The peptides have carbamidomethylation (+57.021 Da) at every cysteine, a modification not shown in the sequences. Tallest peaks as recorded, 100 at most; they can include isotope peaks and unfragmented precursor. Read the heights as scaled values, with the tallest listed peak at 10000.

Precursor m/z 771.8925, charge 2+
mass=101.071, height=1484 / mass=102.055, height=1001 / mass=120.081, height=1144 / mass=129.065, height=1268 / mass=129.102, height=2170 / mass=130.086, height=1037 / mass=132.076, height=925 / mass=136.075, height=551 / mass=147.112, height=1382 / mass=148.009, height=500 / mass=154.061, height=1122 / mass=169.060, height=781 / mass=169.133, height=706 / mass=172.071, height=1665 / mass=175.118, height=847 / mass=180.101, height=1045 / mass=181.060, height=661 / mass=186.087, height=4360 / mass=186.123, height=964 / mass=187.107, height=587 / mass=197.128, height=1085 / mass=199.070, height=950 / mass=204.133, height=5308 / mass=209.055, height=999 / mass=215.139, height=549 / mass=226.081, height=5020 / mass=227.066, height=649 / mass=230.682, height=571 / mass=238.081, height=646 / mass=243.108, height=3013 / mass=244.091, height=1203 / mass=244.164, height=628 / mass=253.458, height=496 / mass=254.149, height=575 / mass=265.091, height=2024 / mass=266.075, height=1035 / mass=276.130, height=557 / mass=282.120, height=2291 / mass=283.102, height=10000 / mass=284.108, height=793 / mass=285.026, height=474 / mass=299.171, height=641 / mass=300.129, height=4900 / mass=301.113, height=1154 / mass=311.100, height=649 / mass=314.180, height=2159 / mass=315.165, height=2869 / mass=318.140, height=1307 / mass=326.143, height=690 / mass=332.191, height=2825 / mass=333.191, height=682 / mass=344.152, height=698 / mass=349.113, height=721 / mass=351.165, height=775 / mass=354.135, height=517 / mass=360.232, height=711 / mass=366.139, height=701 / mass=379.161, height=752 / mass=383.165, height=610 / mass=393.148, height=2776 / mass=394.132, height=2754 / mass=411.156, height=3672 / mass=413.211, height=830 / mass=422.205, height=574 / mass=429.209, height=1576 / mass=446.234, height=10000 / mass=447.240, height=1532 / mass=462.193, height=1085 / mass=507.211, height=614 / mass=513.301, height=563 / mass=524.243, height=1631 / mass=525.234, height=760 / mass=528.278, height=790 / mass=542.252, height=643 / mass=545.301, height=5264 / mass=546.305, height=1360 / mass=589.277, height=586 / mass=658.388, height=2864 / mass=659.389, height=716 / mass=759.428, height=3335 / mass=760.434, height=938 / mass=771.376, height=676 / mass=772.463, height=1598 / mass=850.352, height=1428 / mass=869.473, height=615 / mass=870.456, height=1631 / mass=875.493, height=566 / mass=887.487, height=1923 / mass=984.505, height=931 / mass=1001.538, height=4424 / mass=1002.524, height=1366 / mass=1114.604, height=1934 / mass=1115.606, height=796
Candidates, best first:
1. ENGQLNQTLVNQGK, 99%
Modifications: none; Theoretical neutral mass: 1541.7798 Da; Error: -6.0 ppm; Explained intensity: 72%; Bonds covered: 12 of 13; Order not shown by the fragments: E1-N2
Matched peaks: imm. Q at 101.071 | a1 at 102.055 | y1-18 at 129.102 | y1-17 at 130.086 | y1 at 147.112 | internal NG at 172.071 | internal GQ at 186.087 | y2-18 at 186.123 | y2-17 at 187.107 | internal TL-18 at 197.128 | y2 at 204.133 | internal TL at 215.139 | b2-18 at 226.081 | b2-17 at 227.066 | internal NQ at 243.108 | b2 at 244.091 | b3-18 at 283.102 | b3-18 iso1 at 284.108 | internal GQL at 299.171 | internal NGQ at 300.129 | b3 at 301.113 | y3-18 at 314.180 | y3-17 at 315.165 | internal NQT-18 at 326.143 | y3 at 332.191 | y3 iso1 at 333.191 | internal NQT at 344.152 | b4-18 at 411.156 | internal NGQL at 413.211 | y4-17 at 429.209 | y4 at 446.234 | y4 iso1 at 447.240 | b5-18 at 524.243 | b5-17 at 525.234 | y5-17 at 528.278 | b5 at 542.252 | y5 at 545.301 | y5 iso1 at 546.305 | y6 at 658.388 | y6 iso1 at 659.389 | y7 at 759.428 | y7 iso1 at 760.434 | y8-18 at 869.473 | y8-17 at 870.456 | y8 at 887.487 | y9-17 at 984.505 | y9 at 1001.538 | y10 at 1114.604 | y10 iso1 at 1115.606

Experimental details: Digestion enzyme: trypsin. The measurements used Q Exactive as the mass spectrometer and HCD for fragmentation.